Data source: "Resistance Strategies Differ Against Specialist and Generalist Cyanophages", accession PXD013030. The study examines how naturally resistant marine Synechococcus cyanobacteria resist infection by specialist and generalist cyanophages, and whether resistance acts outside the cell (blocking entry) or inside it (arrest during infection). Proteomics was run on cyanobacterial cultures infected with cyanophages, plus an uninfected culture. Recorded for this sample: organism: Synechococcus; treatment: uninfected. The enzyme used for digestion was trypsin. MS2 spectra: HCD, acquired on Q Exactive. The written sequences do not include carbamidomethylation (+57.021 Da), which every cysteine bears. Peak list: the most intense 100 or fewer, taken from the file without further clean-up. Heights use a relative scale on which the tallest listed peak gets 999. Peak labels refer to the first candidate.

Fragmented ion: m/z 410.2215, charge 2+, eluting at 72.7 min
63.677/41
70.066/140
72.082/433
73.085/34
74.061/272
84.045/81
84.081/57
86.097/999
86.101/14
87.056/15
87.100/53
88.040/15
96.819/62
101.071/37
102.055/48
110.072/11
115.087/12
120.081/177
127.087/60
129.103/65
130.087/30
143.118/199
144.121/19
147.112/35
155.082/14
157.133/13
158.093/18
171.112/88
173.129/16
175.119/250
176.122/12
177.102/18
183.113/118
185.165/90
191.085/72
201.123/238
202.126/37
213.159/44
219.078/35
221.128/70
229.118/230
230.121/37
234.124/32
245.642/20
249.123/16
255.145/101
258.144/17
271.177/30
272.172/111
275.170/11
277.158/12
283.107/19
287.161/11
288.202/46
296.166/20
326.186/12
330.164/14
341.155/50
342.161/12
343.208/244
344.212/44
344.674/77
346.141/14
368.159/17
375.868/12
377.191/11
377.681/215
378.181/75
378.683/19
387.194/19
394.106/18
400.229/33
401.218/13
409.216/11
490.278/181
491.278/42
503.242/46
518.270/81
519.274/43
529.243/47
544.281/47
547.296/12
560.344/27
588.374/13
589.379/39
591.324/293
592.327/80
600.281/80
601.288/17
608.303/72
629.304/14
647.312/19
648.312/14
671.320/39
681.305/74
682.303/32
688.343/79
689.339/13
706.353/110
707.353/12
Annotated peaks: 70.066 [imm P], 74.061 [imm T], 86.097 [imm L/I], 87.100 [imm L/I iso1], 88.040 [imm D], 120.081 [imm F], 158.093 [y1-NH3], 175.119 [y1], 176.122 [y1 iso1], 201.123 [a2], 202.126 [a2 iso1], 221.128 [TF-CO internal], 229.118 [b2], 230.121 [b2 iso1], 245.642 [y4^2], 249.123 [TF internal], 255.145 [y2-NH3], 272.172 [y2], 287.161 [y5-H2O^2], 296.166 [y5^2], 330.164 [b3], 343.208 [y3], 344.212 [y3 iso1], 344.674 [y6-H2O^2], 401.218 [precursor-H2O^2], 490.278 [y4], 491.278 [y4 iso1], 591.324 [y5], 592.327 [y5 iso1], 688.343 [y6-H2O], 706.353 [y6], 707.353 [y6 iso1]
Ranking:
* LDTFAPR	very high
Elemental formula: C37H58N10O11
Mass error: -0.3 ppm
Intensity explained: 56%
Bond coverage: 6 of 6
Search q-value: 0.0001
Precursor neutral mass: 818.428 Da